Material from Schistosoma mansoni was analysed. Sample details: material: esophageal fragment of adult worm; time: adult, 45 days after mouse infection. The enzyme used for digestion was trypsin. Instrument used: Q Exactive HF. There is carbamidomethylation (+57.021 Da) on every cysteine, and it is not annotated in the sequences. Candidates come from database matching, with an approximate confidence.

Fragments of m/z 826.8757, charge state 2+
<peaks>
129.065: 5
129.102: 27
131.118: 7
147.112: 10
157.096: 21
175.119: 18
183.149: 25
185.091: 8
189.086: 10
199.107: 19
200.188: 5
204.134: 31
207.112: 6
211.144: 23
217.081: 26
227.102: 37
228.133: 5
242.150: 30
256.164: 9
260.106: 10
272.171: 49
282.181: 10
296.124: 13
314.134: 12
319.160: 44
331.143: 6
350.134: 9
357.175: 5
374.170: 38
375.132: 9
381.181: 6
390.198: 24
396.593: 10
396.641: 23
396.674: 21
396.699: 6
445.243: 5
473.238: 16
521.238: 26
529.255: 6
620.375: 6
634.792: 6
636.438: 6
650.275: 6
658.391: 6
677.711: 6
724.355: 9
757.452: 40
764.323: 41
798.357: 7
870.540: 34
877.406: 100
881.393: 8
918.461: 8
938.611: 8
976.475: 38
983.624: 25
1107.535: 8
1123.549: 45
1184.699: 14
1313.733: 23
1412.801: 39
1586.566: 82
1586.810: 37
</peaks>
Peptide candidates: {"TDSPEFVLNEMAN[Deamidated]GK": 0.90, "TDPSEFVLNEMAN[Deamidated]GK": 0.05}
Molecular formula: C70H109N17O27S
Theoretical neutral mass: 1651.7400 Da
Precursor error: -1.9 ppm
Matched intensity: 41%
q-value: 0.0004
Organism: Schistosoma mansoni
Measured neutral mass: 1651.737 Da
Order not fixed by the main ion series: T1-D2, S3-E5
Fragment annotation (best match): y1-H2O 129.102, y1 147.112, a2 189.086, y2 204.134, b2 217.081, SPE-H2O internal 296.124, SPE internal 314.134, y3 319.160, LNE internal 357.175, PEF internal 374.170, NEM internal 375.132, y4 390.198, PEFV internal 473.238, y5 521.238, y6 650.275, y7 764.323, y8 877.406, y9 976.475, y10 1123.549